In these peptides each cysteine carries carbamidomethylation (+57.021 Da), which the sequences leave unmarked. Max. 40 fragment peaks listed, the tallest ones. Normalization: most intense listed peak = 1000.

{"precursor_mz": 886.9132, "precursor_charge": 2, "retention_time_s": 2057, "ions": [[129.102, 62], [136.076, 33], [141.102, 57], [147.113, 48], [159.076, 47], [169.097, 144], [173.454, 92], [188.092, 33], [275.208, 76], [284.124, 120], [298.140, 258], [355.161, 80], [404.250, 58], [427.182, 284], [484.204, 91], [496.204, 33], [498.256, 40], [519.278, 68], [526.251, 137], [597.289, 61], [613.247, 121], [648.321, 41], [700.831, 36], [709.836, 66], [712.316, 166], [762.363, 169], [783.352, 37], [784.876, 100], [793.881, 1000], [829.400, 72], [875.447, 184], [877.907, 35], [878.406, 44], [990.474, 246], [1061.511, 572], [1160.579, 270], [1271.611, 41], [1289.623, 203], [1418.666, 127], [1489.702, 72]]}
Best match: DAPAEEVADINEDEKK
ID confidence: secure, 99%
Calculated monoisotopic mass: 1771.8112 Da; Share of listed intensity explained: 96%; Bond coverage: 15 of 15; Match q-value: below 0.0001; Protein's organism: Sulfurospirillum multivorans; Observed mass: 1771.812 Da
Assignments:
y1-H2O	129.102
internal-AP-CO	141.102
y1	147.113
a2	159.076
internal-AP	169.097
y2	275.208
b3	284.124
internal-PAE	298.140
b4	355.161
y3	404.250
internal-PAEE	427.182
b5	484.204
y4	519.278
internal-PAEEV	526.251
internal-PAEEVA	597.289
b6	613.247
y5	648.321
y12-H2O++	700.831
y12++	709.836
b7	712.316
y6	762.363
b8	783.352
y14-H2O++	784.876
y14++	793.881
y15++	829.400
y7	875.447
precursor-H2O++	877.907
precursor-NH3++	878.406
y8	990.474
y9	1061.511
y10	1160.579
y11-H2O	1271.611
y11	1289.623
y12	1418.666
y13	1489.702

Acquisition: Species listed for the study: Sulfurospirillum multivorans and Sulfurospirillum cavolei NBRC 109482. The sample: material: cells; extract: crude extract, short SDS gel cleanup. Cleaved with trypsin. Spectra were recorded on Orbitrap Fusion using HCD fragmentation.